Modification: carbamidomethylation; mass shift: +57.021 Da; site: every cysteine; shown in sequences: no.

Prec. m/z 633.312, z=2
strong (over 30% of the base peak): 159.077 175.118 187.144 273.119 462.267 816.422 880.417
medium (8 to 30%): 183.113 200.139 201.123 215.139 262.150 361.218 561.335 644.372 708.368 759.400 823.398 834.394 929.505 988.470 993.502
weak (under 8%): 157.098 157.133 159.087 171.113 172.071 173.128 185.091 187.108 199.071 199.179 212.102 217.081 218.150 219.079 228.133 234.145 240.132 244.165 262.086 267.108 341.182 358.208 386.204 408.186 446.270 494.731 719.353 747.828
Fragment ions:
  159.077 b2
  171.113 int(LG)
  172.071 int(GN)
  173.128 int(VT-CO)
  175.118 y1
  183.113 int(VT-H2O)
  187.108 int(VS)
  200.139 int(NL-CO)
  201.123 int(VT)
  228.133 int(NL)
  262.150 y2
  273.119 b3
  358.208 a4
  361.218 y3
  386.204 b4
  462.267 y4
  561.335 y5
  644.372 y6-CH4SO
  708.368 y6
  759.400 y7-CH4SO
  816.422 y8-CH4SO
  823.398 y7
  880.417 y8
  929.505 y9-CH4SO
  993.502 y9
Peptide call: TGNLGDM(+15.99)VTVSR (99%)
Molecular formula: C50H88N16O20S; Monoisotopic mass: 1264.6082 Da; Share of listed intensity explained: 75%; Bond coverage: 10 of 11; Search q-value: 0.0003; Neutral mass: 1264.609 Da; Residues the ladder does not order: T1-G2

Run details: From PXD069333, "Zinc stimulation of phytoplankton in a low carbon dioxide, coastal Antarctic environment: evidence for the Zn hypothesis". The digest was prepared with trypsin. The peptides were measured on Orbitrap Fusion.